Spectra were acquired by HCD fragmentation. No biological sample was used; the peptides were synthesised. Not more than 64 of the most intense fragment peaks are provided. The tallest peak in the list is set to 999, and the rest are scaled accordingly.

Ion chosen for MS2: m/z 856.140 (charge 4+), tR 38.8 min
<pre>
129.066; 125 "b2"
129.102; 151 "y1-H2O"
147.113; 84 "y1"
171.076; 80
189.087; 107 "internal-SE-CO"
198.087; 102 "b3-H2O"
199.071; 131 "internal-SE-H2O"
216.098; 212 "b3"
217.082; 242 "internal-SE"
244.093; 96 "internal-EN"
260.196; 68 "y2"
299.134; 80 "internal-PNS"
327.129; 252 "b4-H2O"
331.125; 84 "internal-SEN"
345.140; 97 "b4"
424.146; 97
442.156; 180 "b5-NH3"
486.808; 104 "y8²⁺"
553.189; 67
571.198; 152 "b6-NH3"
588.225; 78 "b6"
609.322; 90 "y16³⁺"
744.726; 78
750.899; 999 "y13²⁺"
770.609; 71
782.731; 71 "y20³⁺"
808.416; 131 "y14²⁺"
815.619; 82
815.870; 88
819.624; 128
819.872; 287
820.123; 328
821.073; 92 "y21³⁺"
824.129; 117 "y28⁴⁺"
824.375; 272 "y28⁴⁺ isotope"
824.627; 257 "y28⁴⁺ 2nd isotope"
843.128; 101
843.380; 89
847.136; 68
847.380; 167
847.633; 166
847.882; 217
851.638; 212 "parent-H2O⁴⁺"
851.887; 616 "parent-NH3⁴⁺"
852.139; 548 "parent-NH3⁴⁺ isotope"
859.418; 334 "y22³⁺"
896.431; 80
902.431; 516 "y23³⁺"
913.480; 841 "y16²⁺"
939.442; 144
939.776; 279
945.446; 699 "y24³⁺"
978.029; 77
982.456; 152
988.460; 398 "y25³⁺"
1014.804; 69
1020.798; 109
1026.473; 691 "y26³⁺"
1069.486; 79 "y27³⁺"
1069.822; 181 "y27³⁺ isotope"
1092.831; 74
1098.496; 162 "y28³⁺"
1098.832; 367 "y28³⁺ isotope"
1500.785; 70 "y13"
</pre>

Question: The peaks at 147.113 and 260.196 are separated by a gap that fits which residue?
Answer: A gap of 113.083 fits leucine or isoleucine (L/I), residue mass 113.084.

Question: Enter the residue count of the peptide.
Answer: It contains 30 residues.

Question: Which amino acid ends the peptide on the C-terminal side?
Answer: Lysine (K).

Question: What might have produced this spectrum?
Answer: GASENEEEDDDYNKPLDPNSDDEKITQLLK
Estimated probability: 99%